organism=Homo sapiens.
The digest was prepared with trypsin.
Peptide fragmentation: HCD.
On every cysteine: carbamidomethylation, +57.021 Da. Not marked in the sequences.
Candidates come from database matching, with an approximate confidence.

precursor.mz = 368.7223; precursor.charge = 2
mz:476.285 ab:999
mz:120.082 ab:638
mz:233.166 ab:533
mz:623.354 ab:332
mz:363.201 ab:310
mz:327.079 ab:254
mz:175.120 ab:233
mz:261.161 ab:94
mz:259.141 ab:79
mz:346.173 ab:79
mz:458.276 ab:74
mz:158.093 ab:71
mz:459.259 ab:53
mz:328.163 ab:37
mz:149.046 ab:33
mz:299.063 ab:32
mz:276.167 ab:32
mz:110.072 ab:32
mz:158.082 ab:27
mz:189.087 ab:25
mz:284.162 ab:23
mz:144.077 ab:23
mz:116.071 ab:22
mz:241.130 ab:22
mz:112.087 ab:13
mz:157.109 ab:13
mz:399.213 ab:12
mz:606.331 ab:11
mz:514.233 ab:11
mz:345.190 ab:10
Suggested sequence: LFISTR (35%) / IFLSTR (30%) / LFLSTR (30%)
Leucine and isoleucine cannot be told apart here.
Measured neutral mass: 735.430 Da
Fragment ions for the leading candidate: Imm-R-NH3 at 112.09, Imm-F at 120.08, y(1)-H2O at 157.11, y(1)-NH3 at 158.09, y(1) at 175.12, internal-ST at 189.09, a(2) at 233.17, y(2)-NH3 at 259.14, b(2) at 261.16, y(2) at 276.17, y(3)-H2O at 345.19, y(3)-NH3 at 346.17, y(3) at 363.20, y(4)-H2O at 458.28, y(4)-NH3 at 459.26, y(4) at 476.29, y(5)-NH3 at 606.33, y(5) at 623.35